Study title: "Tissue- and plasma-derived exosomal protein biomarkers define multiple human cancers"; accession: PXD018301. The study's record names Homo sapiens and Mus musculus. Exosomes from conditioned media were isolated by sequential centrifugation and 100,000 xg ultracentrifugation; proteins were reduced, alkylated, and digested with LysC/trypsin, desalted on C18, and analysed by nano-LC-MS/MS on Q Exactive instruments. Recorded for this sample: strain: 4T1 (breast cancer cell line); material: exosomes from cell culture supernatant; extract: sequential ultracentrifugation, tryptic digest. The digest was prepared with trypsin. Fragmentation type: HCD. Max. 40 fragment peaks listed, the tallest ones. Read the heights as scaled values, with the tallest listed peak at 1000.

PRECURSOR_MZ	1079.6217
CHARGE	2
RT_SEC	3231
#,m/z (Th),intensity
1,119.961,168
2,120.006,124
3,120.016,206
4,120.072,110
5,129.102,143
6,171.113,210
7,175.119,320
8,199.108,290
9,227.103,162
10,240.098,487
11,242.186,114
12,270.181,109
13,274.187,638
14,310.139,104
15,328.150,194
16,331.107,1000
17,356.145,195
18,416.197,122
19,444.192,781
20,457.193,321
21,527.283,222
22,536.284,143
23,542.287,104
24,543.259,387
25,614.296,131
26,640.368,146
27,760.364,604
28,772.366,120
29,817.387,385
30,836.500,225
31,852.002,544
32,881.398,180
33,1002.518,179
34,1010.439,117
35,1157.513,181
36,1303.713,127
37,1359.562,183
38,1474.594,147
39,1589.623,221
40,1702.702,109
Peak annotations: 175.12 = y1 +R, 836.50 = y8, 852.00 = y17^2+, 270.18 = b2 +(+57.02)-VL, 527.28 = b5 +ADA, 640.37 = b6 +L, 1303.71 = y13-NH3, 129.10 = a1, 242.19 = a2
Possible peptides:
1. (+57.02)-VLADALVVGPSSRPPPGLSLR (0.25)
2. something unlisted (0.75)